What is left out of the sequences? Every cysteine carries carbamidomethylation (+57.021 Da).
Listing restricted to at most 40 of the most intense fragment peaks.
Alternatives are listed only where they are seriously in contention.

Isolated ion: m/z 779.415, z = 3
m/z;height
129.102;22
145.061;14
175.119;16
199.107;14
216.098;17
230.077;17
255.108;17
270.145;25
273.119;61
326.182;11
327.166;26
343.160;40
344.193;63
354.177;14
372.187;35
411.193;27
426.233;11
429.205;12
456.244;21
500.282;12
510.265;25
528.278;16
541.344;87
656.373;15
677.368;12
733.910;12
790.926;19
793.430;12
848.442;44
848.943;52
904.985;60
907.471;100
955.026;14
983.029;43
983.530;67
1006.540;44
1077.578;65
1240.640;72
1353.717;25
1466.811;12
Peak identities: 175.119 = y1 +R, 541.344 = y5, 656.373 = y6 +D, 793.430 = y7 +H, 907.471 = y9 +GG, 1006.540 = y10 +V, 1077.578 = y11 +A, 1240.640 = y12 +Y, 1353.717 = y13 +L, 677.368 = y13++, 1466.811 = y14 +L, 733.910 = y14++, 790.926 = y15++ +N, 848.442 = y16++ +N[Deamidated], 904.985 = y17++ +L, 983.029 = y19++ +GV, 145.061 = b2 +SG, 216.098 = b3 +A, 273.119 = b4 +G, 372.187 = b5 +V, 429.205 = b6 +G, 528.278 = b7 +V, 255.108 = b4-H2O, 354.177 = b5-H2O, 411.193 = b6-H2O, 510.265 = b7-H2O, 344.193 = a5, 500.282 = a7, 230.077 = int N[Deamidated]N, 343.160 = int LN[Deamidated]N, 456.244 = int LN[Deamidated]NL, 848.943 = y16++ isotope, 983.530 = y19++ isotope
Proposed peptide: SGAGVGVLN[Deamidated]NLLYAVGGHDGPLVR, probable, 90%; or SGAGVGVLNN[Deamidated]LLYAVGGHDGPLVR, unlikely, 10%
Too few site-determining ions to place the modification firmly.
Modifications: deamidation on N9
Formula: C103H166N30O32
Cleavages seen: 18 of 23
Species: Homo sapiens
Precursor neutral mass: 2335.223 Da
Residues whose order the peaks leave open: S1-G2, G20-V23

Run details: This sample is of Homo sapiens origin. For digestion, trypsin was used. The method of fragmentation was HCD.